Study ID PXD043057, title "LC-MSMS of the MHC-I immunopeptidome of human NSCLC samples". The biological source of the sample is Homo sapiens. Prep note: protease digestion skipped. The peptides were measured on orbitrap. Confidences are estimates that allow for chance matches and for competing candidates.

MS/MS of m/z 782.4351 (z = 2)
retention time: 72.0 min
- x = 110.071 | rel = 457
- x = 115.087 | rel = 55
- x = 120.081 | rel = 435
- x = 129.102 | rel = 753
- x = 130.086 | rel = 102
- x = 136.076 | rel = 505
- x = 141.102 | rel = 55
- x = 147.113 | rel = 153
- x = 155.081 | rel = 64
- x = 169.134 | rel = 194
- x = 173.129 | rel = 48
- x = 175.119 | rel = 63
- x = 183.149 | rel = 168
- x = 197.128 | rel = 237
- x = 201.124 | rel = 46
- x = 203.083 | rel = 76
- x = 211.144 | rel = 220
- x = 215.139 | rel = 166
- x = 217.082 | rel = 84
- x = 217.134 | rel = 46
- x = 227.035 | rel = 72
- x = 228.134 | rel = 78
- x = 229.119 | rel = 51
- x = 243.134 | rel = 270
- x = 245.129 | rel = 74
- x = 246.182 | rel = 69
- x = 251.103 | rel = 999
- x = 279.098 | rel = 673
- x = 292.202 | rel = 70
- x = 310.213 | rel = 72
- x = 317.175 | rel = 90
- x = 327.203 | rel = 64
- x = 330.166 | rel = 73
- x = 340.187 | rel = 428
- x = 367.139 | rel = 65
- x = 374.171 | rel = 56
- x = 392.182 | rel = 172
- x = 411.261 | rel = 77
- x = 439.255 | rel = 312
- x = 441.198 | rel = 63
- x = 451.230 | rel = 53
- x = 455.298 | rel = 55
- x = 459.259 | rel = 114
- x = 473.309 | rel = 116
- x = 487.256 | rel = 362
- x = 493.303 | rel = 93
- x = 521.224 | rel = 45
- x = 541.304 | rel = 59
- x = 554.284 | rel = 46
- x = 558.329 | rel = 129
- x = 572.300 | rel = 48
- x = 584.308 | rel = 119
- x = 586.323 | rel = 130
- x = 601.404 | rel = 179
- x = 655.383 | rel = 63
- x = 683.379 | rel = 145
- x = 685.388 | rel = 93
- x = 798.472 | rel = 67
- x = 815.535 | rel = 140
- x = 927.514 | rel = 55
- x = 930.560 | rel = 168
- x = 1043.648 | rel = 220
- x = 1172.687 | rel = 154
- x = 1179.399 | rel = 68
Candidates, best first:
- DYLELDTIKNLVK, 0.99
PTMs: none
Formula: C71H118N16O23
Precursor error: +0.0 ppm
Intensity explained: 45%
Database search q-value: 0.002
Organism: Homo sapiens
Fragment matches:
- 129.10: y1-H2O+
- 130.09: y1-NH3+
- 136.08: imm Y
- 147.11: y1+
- 246.18: y2+
- 251.10: a2+
- 279.10: b2+
- 327.20: NLV internal
- 330.17: LDT internal
- 374.17: b3-H2O+
- 392.18: b3+
- 455.30: y4-H2O+
- 473.31: y4+
- 521.22: b4+
- 601.40: y5+
- 815.54: y7+
- 930.56: y8+
- 1043.65: y9+
- 1172.69: y10+